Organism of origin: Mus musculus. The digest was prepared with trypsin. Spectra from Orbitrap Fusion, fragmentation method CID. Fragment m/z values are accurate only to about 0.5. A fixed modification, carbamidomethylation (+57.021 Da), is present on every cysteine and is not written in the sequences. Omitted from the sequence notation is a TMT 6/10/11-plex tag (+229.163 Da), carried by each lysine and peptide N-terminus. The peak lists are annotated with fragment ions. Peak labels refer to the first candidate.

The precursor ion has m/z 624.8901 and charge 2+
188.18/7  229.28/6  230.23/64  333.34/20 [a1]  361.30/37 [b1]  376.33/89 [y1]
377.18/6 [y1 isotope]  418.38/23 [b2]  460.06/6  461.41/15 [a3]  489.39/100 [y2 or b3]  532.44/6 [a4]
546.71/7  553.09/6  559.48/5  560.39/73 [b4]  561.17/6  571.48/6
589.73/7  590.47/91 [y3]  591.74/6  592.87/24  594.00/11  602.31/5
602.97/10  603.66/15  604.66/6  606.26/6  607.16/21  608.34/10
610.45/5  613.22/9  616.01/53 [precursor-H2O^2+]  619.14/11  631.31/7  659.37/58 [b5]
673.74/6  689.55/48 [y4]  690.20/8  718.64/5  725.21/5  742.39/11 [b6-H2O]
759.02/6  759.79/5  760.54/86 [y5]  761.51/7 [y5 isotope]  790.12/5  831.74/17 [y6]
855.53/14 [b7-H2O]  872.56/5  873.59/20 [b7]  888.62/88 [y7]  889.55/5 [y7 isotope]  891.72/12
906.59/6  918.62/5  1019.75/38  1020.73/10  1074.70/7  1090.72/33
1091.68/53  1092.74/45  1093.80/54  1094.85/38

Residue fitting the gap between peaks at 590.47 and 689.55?
It works out to 99.08, which fits valine (V) (residue mass 99.07).

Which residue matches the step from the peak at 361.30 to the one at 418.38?
A gap of 57.08 fits glycine (G), residue mass 57.02.

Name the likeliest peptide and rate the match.
#1 MGAAVTLK, 0.99

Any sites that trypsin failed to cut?
Zero missed sites.

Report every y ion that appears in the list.
y1, y3, y4, y5, y6 and y7.

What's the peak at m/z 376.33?
The m/z 376.33 peak is y1, meaning the last residue (K), charge 1+.